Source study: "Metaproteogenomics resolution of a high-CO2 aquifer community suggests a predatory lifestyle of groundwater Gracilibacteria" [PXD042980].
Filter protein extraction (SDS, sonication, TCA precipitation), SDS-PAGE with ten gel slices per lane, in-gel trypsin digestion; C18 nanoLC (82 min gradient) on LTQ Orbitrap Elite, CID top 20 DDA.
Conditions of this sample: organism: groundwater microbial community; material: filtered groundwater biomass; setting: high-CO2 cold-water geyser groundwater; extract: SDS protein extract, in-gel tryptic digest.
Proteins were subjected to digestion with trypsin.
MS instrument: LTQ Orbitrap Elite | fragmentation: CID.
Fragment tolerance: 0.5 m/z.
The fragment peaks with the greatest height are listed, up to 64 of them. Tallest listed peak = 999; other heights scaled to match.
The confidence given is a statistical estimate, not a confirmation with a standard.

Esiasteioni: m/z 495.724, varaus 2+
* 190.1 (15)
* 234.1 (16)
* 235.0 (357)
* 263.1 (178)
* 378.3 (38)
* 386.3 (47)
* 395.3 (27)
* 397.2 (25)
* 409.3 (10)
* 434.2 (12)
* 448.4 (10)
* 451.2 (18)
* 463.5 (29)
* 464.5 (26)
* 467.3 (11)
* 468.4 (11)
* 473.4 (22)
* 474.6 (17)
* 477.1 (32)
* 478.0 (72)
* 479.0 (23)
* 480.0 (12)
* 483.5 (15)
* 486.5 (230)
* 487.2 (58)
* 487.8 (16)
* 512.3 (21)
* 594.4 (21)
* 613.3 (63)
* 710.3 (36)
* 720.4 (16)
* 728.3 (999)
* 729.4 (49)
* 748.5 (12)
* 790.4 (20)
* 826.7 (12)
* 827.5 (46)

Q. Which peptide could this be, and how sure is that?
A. YVDTDYSK
ID confidence: 99%
Lower-ranked matches: none found

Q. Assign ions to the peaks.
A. y6 at 728.3 | a2 at 235.0 | p-H2O 2+ at 486.5 | b2 at 263.1 | y5 at 613.3 | y7 at 827.5 | b3 at 378.3 | y6-H2O at 710.3 | y3 at 397.2 | y4 at 512.3 | b5 at 594.4

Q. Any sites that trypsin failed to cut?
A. Zero missed sites.

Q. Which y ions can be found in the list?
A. y3, y4, y5, y6 and y7.

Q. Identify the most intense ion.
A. mz=728.3; ion=y6; description=the last 6 residues (DTDYSK), charge 1+